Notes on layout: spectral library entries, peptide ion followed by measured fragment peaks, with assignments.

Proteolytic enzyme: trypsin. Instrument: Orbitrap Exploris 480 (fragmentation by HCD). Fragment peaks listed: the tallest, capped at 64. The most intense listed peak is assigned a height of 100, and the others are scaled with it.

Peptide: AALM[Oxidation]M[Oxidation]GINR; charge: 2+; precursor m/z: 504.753
256.131 8
256.165 31 b3
261.126 19
272.132 9 y2-NH3
281.051 14
283.049 15
289.162 27 y2
290.160 8
299.061 14
301.057 20
304.158 8
304.660 8
310.158 17
345.173 15 y6-CH4SO++
369.716 10
377.173 70 y6++
400.984 9
401.716 41 y7-CH4SO++
403.200 13 b4
412.715 62
417.033 19
428.875 39
429.209 18
432.207 20
433.715 57 y7++
437.237 8 y8-CH4SO++
440.752 15
443.766 17
452.271 19
459.267 68 y4
469.230 20 y8++
469.738 11
472.767 51
473.749 8
487.274 14
496.740 16
538.758 10
542.305 47 y5-CH4SO
574.273 24
577.370 9
578.381 8
606.304 100 y5
608.304 14
610.297 11
625.344 22
642.805 17
643.305 20
689.339 76 y6-CH4SO
723.373 9
738.431 8
753.339 79 y6
767.373 11
774.393 19
779.364 12
802.429 36 y7-CH4SO
815.483 11
824.387 13
832.483 12
833.509 9
866.416 23 y7
867.430 13
873.457 11 y8-CH4SO
895.423 13
988.503 16
Match confidence: confident

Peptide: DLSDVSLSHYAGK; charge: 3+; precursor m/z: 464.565
252.134 5
272.174 6
274.140 5
275.171 21 y3
283.145 7
284.124 7 int SDV-H2O
288.153 6 y5++
301.130 7 int HY
302.134 26 int SDV
316.149 4 b3
324.130 5
331.667 8 y6++
334.200 6
360.197 8
371.154 16
371.720 9
372.166 5 int HYA
380.198 5
388.153 9
388.216 8
388.712 4
389.166 12 int SDVS
419.240 5
425.212 11 int SLSH
431.724 42 y8++
438.234 28 y4
444.294 6
447.241 6
452.885 5
453.224 6
456.250 6
458.310 6
459.196 4 int SHYA
473.280 6
481.259 32 y9++
529.278 6
538.774 14 y10++
560.314 17
572.277 8
573.281 10 y11-H2O++
575.291 21 y5
582.283 40 y11++
587.322 5
588.270 10
589.291 5
605.388 10
618.321 10
619.347 6
628.337 9
629.325 6
643.324 6
644.318 7 y6-H2O
651.345 8
659.311 14
662.324 70 y6
704.375 4
714.354 27
716.351 7
759.392 6
775.409 35 y7
844.426 10 y8-H2O
862.440 100 y8
960.450 5
961.511 19 y9
Match confidence: confident

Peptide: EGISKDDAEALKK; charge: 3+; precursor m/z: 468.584
254.150 28
255.148 8
257.197 8 y2-H2O
263.069 10
264.138 10
275.208 31 y2
282.144 8 b3-H2O
285.684 24 y5-H2O++
312.663 17
323.661 10
324.162 12
330.209 22 y6++
331.159 7 int SKD
341.184 8
359.152 10
369.185 7
369.205 9
380.202 9
388.291 24 y3
391.193 9
430.192 7 int KDDA
436.728 7
446.188 15 int SKDD
454.304 9
456.576 17
459.329 71 y4
462.581 100 precursor-H2O+++
504.277 10
509.283 17 y9++
517.225 11
543.327 24
543.793 16 y10-H2O++
544.321 21
552.799 74 y10++
570.363 16 y5-H2O
577.295 22
588.374 38 y5
589.787 21
609.342 7 y11++
609.845 7 y11++ iso1
612.300 15 b6-H2O
624.320 26
629.325 9 b12++
629.819 8
637.849 20 y12++
642.326 8
646.320 15
647.320 19
651.312 9
659.409 9 y6
672.368 10
673.371 13
676.354 9
718.347 11
727.326 82 b7-H2O
737.404 9
773.376 8
774.437 8 y7
780.348 11
798.364 29 b8-H2O
830.377 10
837.377 27
889.459 25 y8
927.408 9 b9-H2O
Match confidence: confident

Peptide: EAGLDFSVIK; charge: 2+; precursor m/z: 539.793
258.109 4 b3
260.197 15 y2
273.117 3
279.100 6
283.054 3
284.049 3
286.141 10 int GLD
288.209 4
301.059 5
303.179 4
306.158 5
308.157 4
316.168 4
323.178 5
325.185 18
332.123 5 int DFS-H2O
343.202 5
350.135 12 int DFS
353.181 6 b4-H2O
359.267 5 y3
389.183 4
409.208 6
409.710 10
410.257 4
424.772 6
431.195 12
445.203 4
446.298 15 y4
449.208 4
468.209 15 b5-H2O
508.287 4
511.300 34
522.244 6
523.237 6
524.236 10
565.781 4
593.367 27 y5
618.297 11
619.319 6
628.425 7
635.318 6
636.321 11
637.322 18
645.348 5
685.840 7
706.355 6
707.362 21
708.388 100 y6
718.372 8
736.408 7
747.330 5
777.348 4
817.437 6
818.430 4
821.476 8 y7
835.451 11
836.421 19
842.557 6
878.497 39 y8
892.957 5
905.493 5
907.453 15
914.547 4
916.506 9
Match confidence: confident

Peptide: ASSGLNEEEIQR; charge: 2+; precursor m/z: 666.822
252.135 5
258.144 5 int SGL
270.145 9
284.126 6
285.119 14 b4-H2O
289.097 11
298.139 7
303.130 9 b4
303.177 19 y2
315.166 7
316.154 12
327.168 6
333.177 11
359.027 6
371.147 5
388.220 15
398.205 6 b5-H2O
402.696 5
413.201 6
416.269 12
432.245 5
475.251 7
478.694 7
482.227 5
484.242 21
539.251 21
540.247 6
545.305 23 y4
560.279 8
578.784 9 y10-H2O++
579.280 9 y10-NH3++
587.792 7 y10++
604.294 6
626.278 5
648.337 7
649.310 7
650.281 10
652.332 4
657.828 5
658.326 8
674.347 41 y5
678.813 10
725.811 5
726.310 5
732.352 12
739.328 6
748.301 6
757.307 16
785.376 5 y6-H2O
792.388 5
796.352 26
803.389 42 y6
892.385 11
899.421 5 y7-H2O
900.409 10 y7-NH3
901.395 5
917.431 100 y7
956.381 17
970.430 5
1020.449 4
1030.516 17 y8
1084.438 8
1087.538 27 y9
1174.570 17 y10
Match confidence: confident

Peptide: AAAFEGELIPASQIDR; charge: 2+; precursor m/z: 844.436
277.118 4 int FE
290.148 3 y2
300.156 3 int GEL
316.166 2
333.193 6 a4
334.140 2 int FEG
343.158 2
348.156 4 int AFE
361.187 4 b4
403.234 2 y3
419.192 4 int AAFE
429.196 3 int EGEL
434.236 2
445.216 2
446.205 2
462.238 3 a5
490.231 4 b5
497.270 2 int PASQI
524.272 2
529.228 2
534.218 2
542.284 4
547.252 2 b6
576.265 2
605.253 2
613.319 2
618.319 3 y5
619.312 2
642.305 2
643.318 2
647.301 3
648.305 3
655.368 2
658.281 2 b7-H2O
676.293 8 b7
677.285 2
689.355 3 y6
718.341 4
744.357 3
745.372 2
760.384 2
761.380 3 a8
769.386 2 y7-NH3
771.369 3 b8-H2O
786.410 100 y7
789.377 12 b8
817.453 2
827.445 2
831.424 3
835.909 2
882.461 2 y8-NH3
884.449 2 b9-H2O
899.494 23 y8
902.460 3 b9
1010.522 3
1012.578 16 y9
1037.536 2
1125.550 4
1141.618 6 y10
1160.090 4
1198.643 25 y11
1224.621 2
1327.685 12 y12
1474.743 2 y13
Match confidence: confident